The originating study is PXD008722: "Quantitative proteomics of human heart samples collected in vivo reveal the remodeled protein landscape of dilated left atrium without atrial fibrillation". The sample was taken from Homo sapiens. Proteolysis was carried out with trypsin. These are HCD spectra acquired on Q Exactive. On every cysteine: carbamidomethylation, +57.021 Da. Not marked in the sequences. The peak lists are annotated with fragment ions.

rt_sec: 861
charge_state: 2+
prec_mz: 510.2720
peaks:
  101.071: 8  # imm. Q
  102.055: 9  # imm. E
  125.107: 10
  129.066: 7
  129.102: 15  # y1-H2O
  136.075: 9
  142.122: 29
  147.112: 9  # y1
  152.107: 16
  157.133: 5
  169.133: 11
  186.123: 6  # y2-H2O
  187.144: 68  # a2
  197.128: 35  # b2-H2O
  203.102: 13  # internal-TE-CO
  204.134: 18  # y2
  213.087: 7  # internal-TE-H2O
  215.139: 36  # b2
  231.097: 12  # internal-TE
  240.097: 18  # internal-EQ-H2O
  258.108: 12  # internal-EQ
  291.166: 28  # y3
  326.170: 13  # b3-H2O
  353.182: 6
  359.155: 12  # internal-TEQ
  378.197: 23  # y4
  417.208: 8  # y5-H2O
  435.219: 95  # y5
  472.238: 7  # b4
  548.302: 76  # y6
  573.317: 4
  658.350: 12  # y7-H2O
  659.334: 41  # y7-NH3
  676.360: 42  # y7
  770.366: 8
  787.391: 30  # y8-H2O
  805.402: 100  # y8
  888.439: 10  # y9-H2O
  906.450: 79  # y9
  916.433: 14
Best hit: LTEQLGSSGK [0.99]
Chemical formula: C42H74N12O17 | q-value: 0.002 | Organism: Homo sapiens | Precursor neutral mass: 1018.529 Da